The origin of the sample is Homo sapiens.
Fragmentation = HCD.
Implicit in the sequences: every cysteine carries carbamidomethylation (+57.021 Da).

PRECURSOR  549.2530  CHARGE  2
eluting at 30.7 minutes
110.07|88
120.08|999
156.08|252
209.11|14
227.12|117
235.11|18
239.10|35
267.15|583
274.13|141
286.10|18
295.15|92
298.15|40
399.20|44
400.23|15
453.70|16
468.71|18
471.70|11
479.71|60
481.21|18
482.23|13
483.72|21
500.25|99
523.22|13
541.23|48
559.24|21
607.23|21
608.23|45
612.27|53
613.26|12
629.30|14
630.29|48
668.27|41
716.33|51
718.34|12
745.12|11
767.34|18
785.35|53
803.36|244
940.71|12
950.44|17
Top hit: FFSSETTAAH, 99%
PTMs: none; Elemental formula: C49H68N12O17; Theoretical neutral mass: 1096.4825 Da; Precursor mass error: +8.1 ppm; Cleavages seen: 9 of 9; Measured neutral mass: 1096.491 Da; Order not shown by the fragments: none
Fragment assignments:
imm F: 120.08
a2: 267.15
y1: 156.08
y8: 803.36
y2: 227.12
y5: 500.25
b2: 295.15
imm H: 110.07
y8-18: 785.35
y7: 716.33
y4: 399.20
y3: 298.15
FS internal: 235.11
y9: 950.44
y2-18: 209.11
y6: 629.30